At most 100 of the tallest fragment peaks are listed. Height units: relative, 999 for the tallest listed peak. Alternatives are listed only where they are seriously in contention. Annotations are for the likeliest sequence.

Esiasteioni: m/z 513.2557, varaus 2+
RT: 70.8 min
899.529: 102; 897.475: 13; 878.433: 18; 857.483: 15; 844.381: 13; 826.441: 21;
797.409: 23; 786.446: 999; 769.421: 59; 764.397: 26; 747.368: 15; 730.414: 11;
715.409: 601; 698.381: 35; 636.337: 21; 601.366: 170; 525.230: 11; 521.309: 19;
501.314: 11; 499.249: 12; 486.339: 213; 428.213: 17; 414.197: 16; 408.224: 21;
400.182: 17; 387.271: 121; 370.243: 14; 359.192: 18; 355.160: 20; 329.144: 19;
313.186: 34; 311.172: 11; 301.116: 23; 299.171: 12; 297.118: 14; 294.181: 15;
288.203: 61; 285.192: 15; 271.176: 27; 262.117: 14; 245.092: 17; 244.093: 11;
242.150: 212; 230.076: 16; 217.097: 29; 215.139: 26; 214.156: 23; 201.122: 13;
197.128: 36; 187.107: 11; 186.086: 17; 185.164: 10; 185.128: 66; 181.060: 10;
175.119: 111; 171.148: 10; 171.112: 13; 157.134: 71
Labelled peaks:
y2 +FK: 294.18
y3 +N: 408.22
y4 +I: 521.31
y5 +D: 636.34
y6 +Q: 764.40
y7 +N: 878.43
b2 +FN: 262.12
y6-NH3: 747.37
b2-NH3: 245.09
Sequences that fit:
#1 FNQDINFK	good, 90%
Modifications: none; Elemental formula: C47H68N12O14; Calculated mass: 1024.4978 Da; Precursor error: -0.9 ppm; Bond coverage: 6 of 7; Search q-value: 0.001; Protein match: Reverse gyrase 1 (rgy1, O67037); Location: 550-557; Residues the ladder does not order: F7-K8

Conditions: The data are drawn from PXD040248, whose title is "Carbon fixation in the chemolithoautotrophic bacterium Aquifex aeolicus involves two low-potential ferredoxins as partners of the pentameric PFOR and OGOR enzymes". Sample: Aquifex aeolicus. The sample: strain: VF5; material: cells; medium: SME mineral medium with thiosulfate under H2/CO2; time: late exponential phase; extract: total protein extract (5% SDS), S-Trap digestion. The digest was prepared with trypsin. Precursors were fragmented using HCD; instrument: Q Exactive.